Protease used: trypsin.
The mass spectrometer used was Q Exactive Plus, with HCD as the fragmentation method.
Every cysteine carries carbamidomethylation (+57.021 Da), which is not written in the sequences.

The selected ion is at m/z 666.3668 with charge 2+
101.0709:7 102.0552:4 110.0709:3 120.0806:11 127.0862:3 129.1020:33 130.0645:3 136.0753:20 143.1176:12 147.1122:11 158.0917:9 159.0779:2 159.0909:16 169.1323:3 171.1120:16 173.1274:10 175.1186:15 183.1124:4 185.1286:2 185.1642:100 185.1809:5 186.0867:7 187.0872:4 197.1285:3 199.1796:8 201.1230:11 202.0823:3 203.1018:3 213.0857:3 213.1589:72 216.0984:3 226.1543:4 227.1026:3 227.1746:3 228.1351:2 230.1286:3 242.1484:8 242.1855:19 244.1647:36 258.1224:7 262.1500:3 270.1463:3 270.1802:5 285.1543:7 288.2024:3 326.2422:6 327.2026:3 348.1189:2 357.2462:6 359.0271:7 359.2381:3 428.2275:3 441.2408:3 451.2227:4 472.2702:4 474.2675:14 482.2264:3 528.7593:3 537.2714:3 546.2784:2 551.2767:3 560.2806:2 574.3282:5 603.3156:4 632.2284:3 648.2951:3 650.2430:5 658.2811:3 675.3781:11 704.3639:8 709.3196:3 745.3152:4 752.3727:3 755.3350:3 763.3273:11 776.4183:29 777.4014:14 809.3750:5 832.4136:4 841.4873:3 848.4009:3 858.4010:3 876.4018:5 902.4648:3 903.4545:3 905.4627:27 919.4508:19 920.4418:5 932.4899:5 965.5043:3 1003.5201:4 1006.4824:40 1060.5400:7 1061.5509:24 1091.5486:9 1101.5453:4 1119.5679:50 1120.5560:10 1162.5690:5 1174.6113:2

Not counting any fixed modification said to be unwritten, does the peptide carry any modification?
None.

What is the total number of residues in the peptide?
The peptide is 12 residues long.

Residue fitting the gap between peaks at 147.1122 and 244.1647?
The difference is 97.0525, which corresponds to proline (P), residue mass 97.0528.

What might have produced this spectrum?
VILSSQTMDIPK
Reliability: confident, 99%

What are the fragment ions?
101.0709 imm Q
129.1020 y1-H2O
147.1122 y1
185.1642 a2
213.1589 b2
226.1543 y2-H2O
244.1647 y2
326.2422 b3
348.1189 TMD internal
357.2462 y3
451.2227 y8-H2O(2+)
472.2702 y4
551.2767 y10-H2O(2+)
560.2806 y10(2+)
603.3156 y5
704.3639 y6
832.4136 y7
919.4508 y8
1006.4824 y9
1101.5453 y10-H2O
1119.5679 y10
Another precursor seems to contribute: GLAWETTSQALR, 2+, precursor 666.85. Ions: b2 171.1120, y1 175.1186, b3 242.1484, y2 288.2024, y3 359.2381, b4 428.2275, y5 574.3282, y6 675.3781, y7 776.4183, y8 905.4627, y9 1091.5486